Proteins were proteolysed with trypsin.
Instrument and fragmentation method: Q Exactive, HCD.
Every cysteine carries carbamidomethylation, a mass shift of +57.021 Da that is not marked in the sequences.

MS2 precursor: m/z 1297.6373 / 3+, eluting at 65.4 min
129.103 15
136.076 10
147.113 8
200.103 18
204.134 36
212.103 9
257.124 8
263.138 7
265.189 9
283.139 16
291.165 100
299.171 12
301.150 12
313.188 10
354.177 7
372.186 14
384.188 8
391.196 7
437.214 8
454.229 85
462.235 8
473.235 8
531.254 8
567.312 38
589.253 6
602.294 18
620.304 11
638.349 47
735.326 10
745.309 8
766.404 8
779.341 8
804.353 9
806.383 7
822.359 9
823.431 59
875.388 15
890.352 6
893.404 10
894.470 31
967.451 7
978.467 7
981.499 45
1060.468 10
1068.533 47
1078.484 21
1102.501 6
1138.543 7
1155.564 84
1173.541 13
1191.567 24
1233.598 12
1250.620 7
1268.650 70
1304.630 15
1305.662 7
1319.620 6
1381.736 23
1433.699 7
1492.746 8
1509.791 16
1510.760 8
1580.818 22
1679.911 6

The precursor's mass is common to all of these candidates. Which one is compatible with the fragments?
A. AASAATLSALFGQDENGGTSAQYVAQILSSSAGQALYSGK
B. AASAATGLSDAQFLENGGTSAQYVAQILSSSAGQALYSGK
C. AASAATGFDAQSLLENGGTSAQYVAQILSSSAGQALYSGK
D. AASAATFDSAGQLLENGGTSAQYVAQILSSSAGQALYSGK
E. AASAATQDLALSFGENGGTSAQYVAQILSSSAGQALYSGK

Choose D, AASAATFDSAGQLLENGGTSAQYVAQILSSSAGQALYSGK.

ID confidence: 99%
Fragment annotation: 129.103 (y1-H2O), 136.076 (imm Y), 147.113 (y1), 200.103 (internal AQ), 204.134 (y2), 212.103 (b3-H2O), 257.124 (internal AGQ), 263.138 (internal YV), 283.139 (b4-H2O), 291.165 (y3), 299.171 (internal GQL), 301.150 (b4), 313.188 (internal AQI), 354.177 (b5-H2O), 372.186 (b5), 391.196 (internal QYV), 454.229 (y4), 462.235 (internal AQYV), 473.235 (b6), 567.312 (y5), 602.294 (b7-H2O), 620.304 (b7), 638.349 (y6), 735.326 (b8), 766.404 (y7), 804.353 (b9-H2O), 822.359 (b9), 823.431 (y8), 875.388 (b10-H2O), 893.404 (b10), 894.470 (y9), 981.499 (y10), 1060.468 (b12-H2O), 1068.533 (y11), 1078.484 (b12), 1138.543 (y12-NH3), 1155.564 (y12), 1173.541 (b13-H2O), 1191.567 (b13), 1250.620 (y13-H2O), 1268.650 (y13), 1304.630 (b14), 1381.736 (y14), 1433.699 (b15), 1492.746 (y15-NH3), 1509.791 (y15), 1580.818 (y16), 1679.911 (y17)